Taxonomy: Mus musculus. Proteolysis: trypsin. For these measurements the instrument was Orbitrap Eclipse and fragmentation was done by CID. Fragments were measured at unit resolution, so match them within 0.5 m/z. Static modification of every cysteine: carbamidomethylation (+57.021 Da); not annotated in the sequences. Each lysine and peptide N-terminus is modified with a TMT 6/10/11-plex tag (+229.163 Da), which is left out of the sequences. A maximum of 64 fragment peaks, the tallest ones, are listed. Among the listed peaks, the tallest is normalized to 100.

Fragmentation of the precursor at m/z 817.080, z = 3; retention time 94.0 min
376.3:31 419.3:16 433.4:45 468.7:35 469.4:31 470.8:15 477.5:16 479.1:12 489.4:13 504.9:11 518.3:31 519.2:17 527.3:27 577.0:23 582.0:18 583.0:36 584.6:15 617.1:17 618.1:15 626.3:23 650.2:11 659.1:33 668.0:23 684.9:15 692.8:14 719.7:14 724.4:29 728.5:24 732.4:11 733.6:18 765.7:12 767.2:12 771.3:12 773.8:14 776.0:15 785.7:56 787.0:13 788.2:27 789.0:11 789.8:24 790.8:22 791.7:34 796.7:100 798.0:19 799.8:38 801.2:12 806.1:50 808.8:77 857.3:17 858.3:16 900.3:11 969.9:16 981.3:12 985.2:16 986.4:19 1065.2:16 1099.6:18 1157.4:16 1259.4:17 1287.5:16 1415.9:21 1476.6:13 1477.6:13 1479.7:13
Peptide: AQLEGHAVQSTLQSEEW[Trp->Kynurenin]FR (85%)
Modified residues: oxidation to kynurenine on W17 | Theoretical neutral mass: 2448.2236 Da | Intensity explained: 21% | Cleavages seen: 8 of 18 | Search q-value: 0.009 | Source protein: Neurofilament heavy polypeptide (Nefh, P19246) | Protein positions: 274-292 | Observed mass: 2448.218 Da | Residues the ladder does not order: A1-G5, Q9-S10, T11-L12, S14-E16, W17-R19
Annotated peaks:
y6: 857.3
y7: 985.2
b5: 728.5
b6^2+: 433.4
b7^2+: 468.7
b8^2+: 518.3
b10^2+: 626.3
b13^2+: 796.7
b16^2+: 969.9